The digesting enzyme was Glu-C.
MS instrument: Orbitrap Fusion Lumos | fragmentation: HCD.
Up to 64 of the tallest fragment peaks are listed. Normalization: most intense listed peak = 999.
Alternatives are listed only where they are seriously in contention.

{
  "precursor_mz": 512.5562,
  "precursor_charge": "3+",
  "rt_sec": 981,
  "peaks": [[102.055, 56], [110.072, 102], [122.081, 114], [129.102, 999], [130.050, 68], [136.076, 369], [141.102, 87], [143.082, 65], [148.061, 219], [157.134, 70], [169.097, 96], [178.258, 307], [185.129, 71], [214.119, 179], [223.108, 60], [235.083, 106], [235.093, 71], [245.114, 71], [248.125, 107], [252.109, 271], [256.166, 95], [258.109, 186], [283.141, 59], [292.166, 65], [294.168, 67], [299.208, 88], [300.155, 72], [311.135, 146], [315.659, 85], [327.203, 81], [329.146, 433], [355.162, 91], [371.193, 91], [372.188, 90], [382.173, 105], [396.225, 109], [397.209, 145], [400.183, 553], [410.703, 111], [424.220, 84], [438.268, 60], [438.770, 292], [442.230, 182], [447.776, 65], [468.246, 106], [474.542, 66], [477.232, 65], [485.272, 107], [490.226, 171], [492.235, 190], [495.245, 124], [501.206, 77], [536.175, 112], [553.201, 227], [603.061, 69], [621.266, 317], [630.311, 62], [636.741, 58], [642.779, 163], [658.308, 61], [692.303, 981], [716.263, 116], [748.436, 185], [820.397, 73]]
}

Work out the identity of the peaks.
y(1)+ +E (148.061) | y(4)+ +ARD (490.226) | y(5)+ +M (621.266) | y(5)++ (311.135) | y(6)+ +A (692.303) | y(7)+ +K (820.397) | y(7)++ (410.703) | y(8)++ +Y (492.235) | y(11)++ +GED (642.779) | y(12)+++ +H (474.542) | b(2)+ +NH (252.109) | b(5)+ +GED (553.201) | b(6)+ +Y (716.263) | y(1)-H2O+ (130.050) | b(2)-NH3+ (235.083) | b(5)-NH3+ (536.175) | Imm-E (102.055) | Imm-H (110.072) | Imm-Y (136.076)

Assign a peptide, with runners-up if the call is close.
1. NHGEDYKAMARDE: 99%